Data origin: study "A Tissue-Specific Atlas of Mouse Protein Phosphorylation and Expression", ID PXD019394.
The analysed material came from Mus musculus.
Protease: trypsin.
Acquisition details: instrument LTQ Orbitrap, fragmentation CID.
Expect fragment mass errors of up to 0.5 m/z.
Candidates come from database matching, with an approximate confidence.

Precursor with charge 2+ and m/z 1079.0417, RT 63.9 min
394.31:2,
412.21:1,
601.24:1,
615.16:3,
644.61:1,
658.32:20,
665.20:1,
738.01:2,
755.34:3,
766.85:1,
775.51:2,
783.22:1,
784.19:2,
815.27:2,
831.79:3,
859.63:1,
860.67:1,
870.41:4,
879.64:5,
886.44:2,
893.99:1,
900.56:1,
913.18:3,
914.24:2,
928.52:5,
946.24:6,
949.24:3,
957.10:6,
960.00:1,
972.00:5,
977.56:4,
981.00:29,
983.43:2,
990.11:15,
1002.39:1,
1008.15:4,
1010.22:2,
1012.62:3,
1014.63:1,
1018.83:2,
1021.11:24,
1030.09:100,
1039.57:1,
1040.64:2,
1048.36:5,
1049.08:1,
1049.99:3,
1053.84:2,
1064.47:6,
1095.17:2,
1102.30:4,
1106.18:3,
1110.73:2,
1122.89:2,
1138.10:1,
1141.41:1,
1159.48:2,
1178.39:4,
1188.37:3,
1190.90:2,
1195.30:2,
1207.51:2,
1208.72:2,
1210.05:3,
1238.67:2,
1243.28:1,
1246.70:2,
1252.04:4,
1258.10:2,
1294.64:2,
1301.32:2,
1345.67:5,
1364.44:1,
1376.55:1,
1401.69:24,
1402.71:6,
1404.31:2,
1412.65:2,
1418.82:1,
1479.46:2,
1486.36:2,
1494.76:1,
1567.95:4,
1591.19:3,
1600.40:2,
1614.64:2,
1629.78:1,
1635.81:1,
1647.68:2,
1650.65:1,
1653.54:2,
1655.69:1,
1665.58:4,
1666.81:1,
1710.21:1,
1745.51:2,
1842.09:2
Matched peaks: {"658.32": "y6+", "755.34": "b7-H3PO4+", "815.27": "b15-H3PO4++", "928.52": "b17-H3PO4++", "949.24": "b9-H3PO4+", "957.10": "b18-H3PO4++", "1030.09": "precursor-H3PO4++", "1110.73": "y10+", "1159.48": "b11-H3PO4+", "1401.69": "y13+", "1402.71": "y13+ M+1", "1567.95": "y15-H3PO4+", "1614.64": "b14+", "1629.78": "b15-H3PO4+"}
Rank 1: GPRT[Phospho]PS[Phospho]PPPPILEDIILGK (0.99)
PTMs: phosphorylation on T4 and phosphorylation on S6; Error: +0.2 ppm; Share of listed intensity explained: 42%; Bond coverage: 4 of 18; Organism: Mus musculus